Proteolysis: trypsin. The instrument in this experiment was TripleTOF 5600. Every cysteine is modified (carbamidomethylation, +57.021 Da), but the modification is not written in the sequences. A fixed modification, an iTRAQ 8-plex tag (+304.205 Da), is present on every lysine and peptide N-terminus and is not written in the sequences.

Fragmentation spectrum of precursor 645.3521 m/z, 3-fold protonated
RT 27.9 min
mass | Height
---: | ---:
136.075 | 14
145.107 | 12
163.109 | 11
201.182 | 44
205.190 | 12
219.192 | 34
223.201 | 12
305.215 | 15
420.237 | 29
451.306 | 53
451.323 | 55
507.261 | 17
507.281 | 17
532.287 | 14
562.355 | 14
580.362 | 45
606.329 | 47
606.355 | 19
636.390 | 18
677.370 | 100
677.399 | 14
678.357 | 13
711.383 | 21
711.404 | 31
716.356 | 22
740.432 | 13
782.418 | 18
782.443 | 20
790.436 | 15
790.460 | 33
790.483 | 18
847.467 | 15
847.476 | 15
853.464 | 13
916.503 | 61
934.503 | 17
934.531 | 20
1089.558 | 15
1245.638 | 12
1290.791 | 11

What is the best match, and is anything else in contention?
DSVAIGSFAAMEK (confidence 99%)

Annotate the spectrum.
b(1)+ = 420.237 | y(1)+ = 451.323 | b(2)+ = 507.281 | y(2)-H2O+ = 562.355 | y(2)+ = 580.362 | b(3)+ = 606.329 | b(4)+ = 677.370 | y(3)+ = 711.404 | y(4)+ = 782.443 | b(5)+ = 790.460 | b(6)+ = 847.476 | y(5)+ = 853.464 | b(7)-H2O+ = 916.503 | b(7)+ = 934.503

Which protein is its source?
Subtilisin-like protease SBT1.7 (Ahy_A01g003473, A0A445ETI5), residues 291 to 303; number of other genes with the same peptide: 1.

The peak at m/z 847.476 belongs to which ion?
Ion: b(6)+. m/z: 847.476. Corresponds to the first 6 residues (DSVAIG), charge 1+.

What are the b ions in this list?
b1, b2, b3, b4, b5, b6 and b7.